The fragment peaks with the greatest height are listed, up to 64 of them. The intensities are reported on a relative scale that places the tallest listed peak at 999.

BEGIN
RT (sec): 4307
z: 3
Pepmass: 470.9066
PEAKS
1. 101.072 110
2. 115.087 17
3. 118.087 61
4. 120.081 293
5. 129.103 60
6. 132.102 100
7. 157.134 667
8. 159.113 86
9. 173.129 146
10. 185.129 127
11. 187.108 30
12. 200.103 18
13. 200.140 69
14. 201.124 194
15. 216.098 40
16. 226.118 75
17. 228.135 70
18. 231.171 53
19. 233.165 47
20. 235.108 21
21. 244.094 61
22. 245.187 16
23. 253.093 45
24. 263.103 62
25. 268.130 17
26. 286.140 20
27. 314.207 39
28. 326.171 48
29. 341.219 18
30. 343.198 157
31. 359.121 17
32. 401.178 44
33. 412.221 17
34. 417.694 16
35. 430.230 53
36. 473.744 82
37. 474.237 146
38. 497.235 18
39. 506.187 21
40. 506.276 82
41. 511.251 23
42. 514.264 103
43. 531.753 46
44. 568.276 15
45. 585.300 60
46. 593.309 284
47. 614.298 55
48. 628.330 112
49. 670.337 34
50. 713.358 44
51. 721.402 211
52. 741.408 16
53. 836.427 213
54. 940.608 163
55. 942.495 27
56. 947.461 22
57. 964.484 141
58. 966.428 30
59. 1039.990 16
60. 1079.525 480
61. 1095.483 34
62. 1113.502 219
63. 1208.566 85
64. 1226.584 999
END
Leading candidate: ALFDQDKSSMRL
Confidence: very strong
Other candidates: nothing close
PTMs: none
Precursor mass error: +0.5 ppm
Cleavages seen: 9 of 11
From protein: Copine-2 (CPNE2, Q96FN4)
Residues: 94-105
Precursor neutral mass: 1409.698 Da
Order not fixed by the main ion series: S9-R11
Fragment matches:
imm(Q)	101.072
imm(F)	120.081
y1	132.102
a2	157.134
b2	185.129
internal DQ-CO	216.098
internal FD-CO	235.108
internal DQ	244.094
internal FD	263.103
internal DQD	359.121
y8-H2O²⁺	473.744
y8-NH3²⁺	474.237
internal FDQD	506.187
y4	506.276
y9-NH3²⁺	531.753
y5	593.309
y11²⁺	670.337
y6	721.402
y7	836.427
y8-NH3	947.461
y8	964.484
y9	1079.525
y10-H2O	1208.566
y10	1226.584

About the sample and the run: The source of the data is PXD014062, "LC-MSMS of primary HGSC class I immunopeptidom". Sample source (organism): Homo sapiens. Experimental condition: material: ovarian tumor tissue; clinical group: high-grade serous ovarian carcinoma; extract: MHC class I immunoprecipitated peptides (W6/32). Sample preparation did not include digestion with a protease. The experiment used Q Exactive HF as its mass spectrometer.